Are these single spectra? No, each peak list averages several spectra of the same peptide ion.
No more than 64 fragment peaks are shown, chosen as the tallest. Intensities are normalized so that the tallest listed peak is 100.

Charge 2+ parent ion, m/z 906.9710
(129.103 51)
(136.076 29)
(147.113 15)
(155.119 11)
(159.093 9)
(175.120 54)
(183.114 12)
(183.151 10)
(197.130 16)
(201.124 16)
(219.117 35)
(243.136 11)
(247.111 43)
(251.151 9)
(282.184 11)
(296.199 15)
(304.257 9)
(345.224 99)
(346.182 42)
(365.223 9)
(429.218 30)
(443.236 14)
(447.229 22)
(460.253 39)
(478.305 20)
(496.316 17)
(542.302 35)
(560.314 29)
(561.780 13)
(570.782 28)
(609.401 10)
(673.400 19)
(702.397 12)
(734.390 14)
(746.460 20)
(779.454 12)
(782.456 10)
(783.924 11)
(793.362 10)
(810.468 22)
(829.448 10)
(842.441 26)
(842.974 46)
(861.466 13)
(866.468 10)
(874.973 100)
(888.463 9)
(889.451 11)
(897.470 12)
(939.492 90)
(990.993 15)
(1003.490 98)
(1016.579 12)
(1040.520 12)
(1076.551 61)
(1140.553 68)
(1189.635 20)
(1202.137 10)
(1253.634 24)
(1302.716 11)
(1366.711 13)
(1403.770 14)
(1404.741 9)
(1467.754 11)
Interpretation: MV[+15.9949]VTLIHPIAM[+15.9949]DDGLR
Posterior probability: 99%
Molecular formula: C78H133N21O24S2 | Theoretical neutral mass: 1811.9274 Da | Backbone bonds with an ion: 10 of 15
Marked peaks:
| m/z | ion |
|---|---|
| 175.120 | y1 |
| 345.224 | y3 |
| 460.253 | y4 |
| 793.362 | y7 |
| 1003.490 | y9 |
| 1140.553 | y10 |
| 570.782 | y10^2 |
| 1253.634 | y11 |
| 1366.711 | y12 |
| 1467.754 | y13 |
| 734.390 | y13^2 |
| 783.924 | y14^2 |
| 247.111 | b2 |
| 346.182 | b3 |
| 447.229 | b4 |
| 560.314 | b5 |
| 673.400 | b6 |
| 810.468 | b7 |
| 842.441 | y8-64 |
| 939.492 | y9-64 |
| 1076.551 | y10-64 |
| 561.780 | y10-18^2 |
| 1189.635 | y11-64 |
| 1302.716 | y12-64 |
| 1403.770 | y13-64 |
| 702.397 | y13-64^2 |
| 429.218 | b4-18 |
| 542.302 | b5-18 |
| 1404.741 | b13-64 |
| 219.117 | a2 |
| 782.456 | a7 |
| 874.973 | prec-64^2 |
| 183.114 | internal VT-18 |
| 201.124 | internal VT |
| 251.151 | internal IH |
| 282.184 | internal PIA |

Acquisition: The sample material stems from Escherichia coli. Spectra were acquired by HCD fragmentation.